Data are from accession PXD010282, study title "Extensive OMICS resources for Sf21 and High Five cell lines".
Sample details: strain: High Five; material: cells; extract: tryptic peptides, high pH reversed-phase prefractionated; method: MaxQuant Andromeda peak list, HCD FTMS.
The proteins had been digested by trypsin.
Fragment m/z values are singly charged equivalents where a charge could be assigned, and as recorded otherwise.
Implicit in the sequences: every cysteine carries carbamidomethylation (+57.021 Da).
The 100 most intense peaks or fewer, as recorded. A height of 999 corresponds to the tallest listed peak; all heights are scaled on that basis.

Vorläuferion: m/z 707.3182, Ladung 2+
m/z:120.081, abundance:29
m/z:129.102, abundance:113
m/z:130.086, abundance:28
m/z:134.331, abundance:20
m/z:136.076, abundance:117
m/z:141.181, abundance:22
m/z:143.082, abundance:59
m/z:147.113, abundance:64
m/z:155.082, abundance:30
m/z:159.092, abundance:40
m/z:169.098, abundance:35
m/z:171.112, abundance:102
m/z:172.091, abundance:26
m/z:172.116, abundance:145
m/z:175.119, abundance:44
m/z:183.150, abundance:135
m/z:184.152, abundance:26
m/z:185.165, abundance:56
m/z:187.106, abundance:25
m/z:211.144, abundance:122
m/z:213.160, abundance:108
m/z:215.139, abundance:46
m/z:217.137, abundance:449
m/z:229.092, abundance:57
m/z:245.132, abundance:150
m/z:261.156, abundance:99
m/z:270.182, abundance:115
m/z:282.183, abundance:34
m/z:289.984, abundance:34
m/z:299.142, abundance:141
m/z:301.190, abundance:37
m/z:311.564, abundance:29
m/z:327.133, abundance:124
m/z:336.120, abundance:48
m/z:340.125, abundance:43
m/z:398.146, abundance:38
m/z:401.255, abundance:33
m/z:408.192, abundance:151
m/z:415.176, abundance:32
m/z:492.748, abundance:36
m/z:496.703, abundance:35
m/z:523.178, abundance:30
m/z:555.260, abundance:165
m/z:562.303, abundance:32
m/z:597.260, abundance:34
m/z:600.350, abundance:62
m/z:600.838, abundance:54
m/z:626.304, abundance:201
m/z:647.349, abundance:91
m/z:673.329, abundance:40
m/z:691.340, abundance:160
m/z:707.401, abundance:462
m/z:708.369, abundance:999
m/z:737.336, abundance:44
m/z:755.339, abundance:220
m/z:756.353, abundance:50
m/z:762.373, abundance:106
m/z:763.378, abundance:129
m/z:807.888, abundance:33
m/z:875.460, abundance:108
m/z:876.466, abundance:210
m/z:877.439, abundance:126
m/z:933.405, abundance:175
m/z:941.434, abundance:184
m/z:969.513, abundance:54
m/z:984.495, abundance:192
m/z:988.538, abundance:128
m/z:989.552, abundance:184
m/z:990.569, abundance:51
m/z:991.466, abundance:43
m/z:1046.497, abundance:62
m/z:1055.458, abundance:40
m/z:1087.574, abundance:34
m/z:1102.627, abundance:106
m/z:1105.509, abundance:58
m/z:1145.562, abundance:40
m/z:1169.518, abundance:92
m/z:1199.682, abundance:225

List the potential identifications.
MLNNWEAFM(ox)NK
Assignment confidence: very high

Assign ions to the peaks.
120.081: imm F, 129.102: y1-18, 130.086: y1-17, 147.113: y1, 159.092: imm W, 217.137: a2, 245.132: b2, 261.156: y2, 408.192: y3, 415.176: NNW internal, 555.260: y4, 562.303: y5-64, 626.304: y5, 691.340: y6-64, 737.336: y6-18, 755.339: y6, 991.466: y8-64, 1055.458: y8, 1105.509: y9-64, 1169.518: y9

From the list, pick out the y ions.
y1, y2, y3, y4, y5, y6, y8 and y9.